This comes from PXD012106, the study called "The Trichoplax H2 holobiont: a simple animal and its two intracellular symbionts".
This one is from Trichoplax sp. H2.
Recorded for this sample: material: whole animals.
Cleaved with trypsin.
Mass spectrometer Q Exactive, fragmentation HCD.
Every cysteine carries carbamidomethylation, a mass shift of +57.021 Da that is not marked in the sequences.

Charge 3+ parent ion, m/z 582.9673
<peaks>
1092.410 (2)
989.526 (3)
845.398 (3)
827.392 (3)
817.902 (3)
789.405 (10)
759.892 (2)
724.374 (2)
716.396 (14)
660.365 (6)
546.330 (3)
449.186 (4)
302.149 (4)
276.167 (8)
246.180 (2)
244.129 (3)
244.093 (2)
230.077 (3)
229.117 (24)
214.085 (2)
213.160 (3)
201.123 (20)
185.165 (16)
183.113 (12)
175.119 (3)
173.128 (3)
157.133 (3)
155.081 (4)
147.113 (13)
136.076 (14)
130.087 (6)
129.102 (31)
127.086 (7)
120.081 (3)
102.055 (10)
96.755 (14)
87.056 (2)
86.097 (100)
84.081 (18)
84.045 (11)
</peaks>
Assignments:
147.113 → y1
246.180 → y2
546.330 → y6
660.365 → y7
789.405 → y8
989.526 → y10
724.374 → y14^2+
759.892 → y15^2+
229.117 → b2
845.398 → b8
129.102 → y1-H2O
130.087 → y1-NH3
827.392 → b8-H2O
201.123 → a2
244.093 → int EN
244.129 → int DK
84.045 → E-H2O immonium
84.081 → K-NH3 immonium
86.097 → L/I immonium
87.056 → N immonium
102.055 → E immonium
Leading candidate: LDASDKQSIENSAAAVK
Posterior probability: 0.99
Mass error: +0.3 ppm; Explained intensity: 69%; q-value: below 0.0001; Neutral mass: 1745.880 Da; Residues whose order the peaks leave open: L1-D2, S4-Q7, S12-A15